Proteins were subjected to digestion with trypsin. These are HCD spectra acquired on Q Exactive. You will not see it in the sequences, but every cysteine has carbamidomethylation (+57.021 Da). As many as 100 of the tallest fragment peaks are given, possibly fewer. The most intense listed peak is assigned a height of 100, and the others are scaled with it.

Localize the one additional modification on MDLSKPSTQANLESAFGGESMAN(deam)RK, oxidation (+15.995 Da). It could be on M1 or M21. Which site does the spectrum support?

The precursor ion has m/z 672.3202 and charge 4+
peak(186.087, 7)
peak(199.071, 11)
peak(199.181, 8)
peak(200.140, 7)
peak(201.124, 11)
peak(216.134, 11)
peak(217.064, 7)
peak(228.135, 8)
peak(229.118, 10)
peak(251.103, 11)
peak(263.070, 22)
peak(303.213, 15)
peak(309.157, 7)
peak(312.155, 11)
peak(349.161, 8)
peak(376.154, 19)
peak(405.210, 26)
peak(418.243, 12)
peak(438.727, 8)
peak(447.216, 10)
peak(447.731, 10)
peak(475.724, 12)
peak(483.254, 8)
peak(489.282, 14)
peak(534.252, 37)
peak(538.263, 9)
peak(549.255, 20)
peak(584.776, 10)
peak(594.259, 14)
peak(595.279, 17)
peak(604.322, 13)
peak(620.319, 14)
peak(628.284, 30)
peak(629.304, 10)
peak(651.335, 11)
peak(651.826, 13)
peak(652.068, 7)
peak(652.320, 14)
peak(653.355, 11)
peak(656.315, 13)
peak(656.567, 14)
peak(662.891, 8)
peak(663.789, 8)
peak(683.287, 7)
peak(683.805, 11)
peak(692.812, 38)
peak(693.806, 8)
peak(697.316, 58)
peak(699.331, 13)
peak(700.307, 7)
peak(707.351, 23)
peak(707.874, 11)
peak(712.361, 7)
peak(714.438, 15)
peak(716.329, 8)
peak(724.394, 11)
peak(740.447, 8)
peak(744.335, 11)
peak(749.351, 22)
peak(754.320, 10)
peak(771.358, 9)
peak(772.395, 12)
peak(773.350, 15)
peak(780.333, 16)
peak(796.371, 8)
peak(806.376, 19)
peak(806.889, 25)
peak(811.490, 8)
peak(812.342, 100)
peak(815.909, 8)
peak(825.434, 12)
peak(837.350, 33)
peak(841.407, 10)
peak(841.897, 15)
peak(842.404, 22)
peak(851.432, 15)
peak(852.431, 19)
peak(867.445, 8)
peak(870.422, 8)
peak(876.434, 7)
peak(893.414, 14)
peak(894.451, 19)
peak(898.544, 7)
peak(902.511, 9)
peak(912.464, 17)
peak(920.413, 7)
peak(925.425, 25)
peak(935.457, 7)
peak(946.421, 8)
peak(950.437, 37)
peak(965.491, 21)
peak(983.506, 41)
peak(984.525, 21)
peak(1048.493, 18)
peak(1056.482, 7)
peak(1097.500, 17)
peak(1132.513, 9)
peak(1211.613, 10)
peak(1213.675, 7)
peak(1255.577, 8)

The signal assigned to y12^2+ at 628.284, y13^2+ at 692.812 and y9 at 950.437 is compatible with M1 and not with M21. With the modification at M1, the peptide reads M(ox)DLSKPSTQANLESAFGGESMAN(deam)RK.

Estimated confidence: near certain
Annotated peaks: 199.071 (b2-CH4SO) | 263.070 (b2) | 303.213 (y2) | 312.155 (b3-CH4SO) | 376.154 (b3) | 418.243 (y3) | 447.216 (y8^2+) | 475.724 (y9^2+) | 489.282 (y4) | 538.263 (b10^2+) | 549.255 (y10^2+) | 584.776 (y11^2+) | 595.279 (b11^2+) | 620.319 (y5) | 628.284 (y12^2+) | 651.826 (b12^2+) | 656.315 (p-CH4SO^4+) | 656.567 (p-CH4SO^4+ 13C) | 683.805 (y13-H2O^2+) | 692.812 (y13^2+) | 699.331 (y20^3+) | 707.351 (y6) | 749.351 (y14^2+) | 806.376 (y15^2+) | 841.897 (y16^2+) | 842.404 (y16^2+ 13C) | 893.414 (y8) | 950.437 (y9) | 1048.493 (y20^2+) | 1097.500 (y10) | 1255.577 (y12)